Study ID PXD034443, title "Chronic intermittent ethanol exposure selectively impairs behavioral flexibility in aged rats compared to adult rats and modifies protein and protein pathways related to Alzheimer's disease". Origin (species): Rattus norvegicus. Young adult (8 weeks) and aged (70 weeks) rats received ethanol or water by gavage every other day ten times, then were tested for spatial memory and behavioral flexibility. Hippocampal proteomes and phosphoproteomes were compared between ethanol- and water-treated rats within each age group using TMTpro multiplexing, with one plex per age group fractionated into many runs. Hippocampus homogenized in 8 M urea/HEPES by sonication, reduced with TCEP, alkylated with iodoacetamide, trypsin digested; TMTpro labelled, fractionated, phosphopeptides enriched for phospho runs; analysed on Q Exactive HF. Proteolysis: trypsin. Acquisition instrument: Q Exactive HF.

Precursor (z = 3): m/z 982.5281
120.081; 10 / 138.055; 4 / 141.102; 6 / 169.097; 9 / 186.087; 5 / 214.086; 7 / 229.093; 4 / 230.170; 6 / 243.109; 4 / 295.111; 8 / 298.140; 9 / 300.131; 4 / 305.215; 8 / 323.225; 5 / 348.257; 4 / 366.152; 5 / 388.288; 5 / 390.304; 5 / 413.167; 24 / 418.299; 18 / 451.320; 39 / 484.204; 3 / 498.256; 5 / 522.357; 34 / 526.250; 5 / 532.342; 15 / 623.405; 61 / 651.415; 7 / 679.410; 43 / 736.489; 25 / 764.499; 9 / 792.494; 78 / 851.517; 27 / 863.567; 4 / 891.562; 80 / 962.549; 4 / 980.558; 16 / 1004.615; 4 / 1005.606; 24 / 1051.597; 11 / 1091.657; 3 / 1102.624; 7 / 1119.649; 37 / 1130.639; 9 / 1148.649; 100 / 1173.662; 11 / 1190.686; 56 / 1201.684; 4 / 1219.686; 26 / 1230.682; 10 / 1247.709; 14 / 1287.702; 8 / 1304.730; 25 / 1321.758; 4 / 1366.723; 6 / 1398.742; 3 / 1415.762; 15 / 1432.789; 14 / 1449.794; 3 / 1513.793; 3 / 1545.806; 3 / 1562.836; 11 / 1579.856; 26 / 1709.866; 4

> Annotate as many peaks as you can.
mz,ion
120.081,F immonium
141.102,internal AP-CO
169.097,internal AP
186.087,internal NA
229.093,internal NN
243.109,internal NAG
295.111,internal FM(ox)
298.140,internal PAE
300.131,internal NNA
305.215,cleaved tag
390.304,a1
413.167,internal PAED
418.299,b1
451.320,y1
522.357,y2
526.250,internal PAEDI
532.342,b2
623.405,y3
651.415,a3
679.410,b3
736.489,y4
764.499,a4
792.494,b4
851.517,y5
863.567,a5
891.562,b5
962.549,y6-H2O
980.558,y6
1005.606,b6
1051.597,y7
1091.657,a7
1102.624,b7-NH3
1119.649,b7
1130.639,y8-H2O
1148.649,y8
1173.662,b8-NH3
1190.686,b8
1201.684,y9-H2O
1219.686,y9
1230.682,b9-NH3
1247.709,b9
1287.702,b10-NH3
1304.730,b10
1366.723,y10
1415.762,b11-NH3
1432.789,b11
1449.794,y11-CH4SO
1513.793,y11
1562.836,b12-NH3
1579.856,b12
1709.866,b13-NH3

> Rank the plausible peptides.
(tmtpro)-INFLVNNAGGQFM(ox)APAEDITAK(tmtpro) 0.99